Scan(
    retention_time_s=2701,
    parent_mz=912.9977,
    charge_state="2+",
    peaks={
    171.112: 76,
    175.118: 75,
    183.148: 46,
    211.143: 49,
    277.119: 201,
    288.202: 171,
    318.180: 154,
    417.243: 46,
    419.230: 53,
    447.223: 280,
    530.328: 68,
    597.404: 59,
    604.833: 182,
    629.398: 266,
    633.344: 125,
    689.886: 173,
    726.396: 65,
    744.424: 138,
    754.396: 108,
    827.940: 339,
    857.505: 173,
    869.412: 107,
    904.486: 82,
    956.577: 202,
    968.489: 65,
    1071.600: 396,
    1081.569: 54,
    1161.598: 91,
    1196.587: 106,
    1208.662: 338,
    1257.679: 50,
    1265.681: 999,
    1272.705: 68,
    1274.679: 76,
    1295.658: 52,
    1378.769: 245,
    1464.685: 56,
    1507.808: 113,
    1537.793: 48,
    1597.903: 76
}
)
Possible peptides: {"AVFEIGHDVIDVLELR": "99%"}
Formula: C83H133N21O25
Explained intensity: 88%
Backbone bonds with an ion: 14 of 15
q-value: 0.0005
Observed mass: 1823.981 Da
Order not fixed by the main ion series: A1-V2
Peak labels: b2 at 171.112, y1 at 175.118, int(FE) at 277.119, y2 at 288.202, b3 at 318.180, y3 at 417.243, a4 at 419.230, b4 at 447.223, y4 at 530.328, y10++ at 604.833, y5 at 629.398, y11++ at 633.344, y12++ at 689.886, y6 at 744.424, y14++ at 827.940, y7 at 857.505, b8 at 869.412, prec-NH3++ at 904.486, y8 at 956.577, b9 at 968.489, y9 at 1071.600, b10 at 1081.569, b11 at 1196.587, y10 at 1208.662, y11 at 1265.681, b12 at 1295.658, y12 at 1378.769, y13 at 1507.808, b14 at 1537.793

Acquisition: Organism: Arabidopsis thaliana. Digestion: trypsin.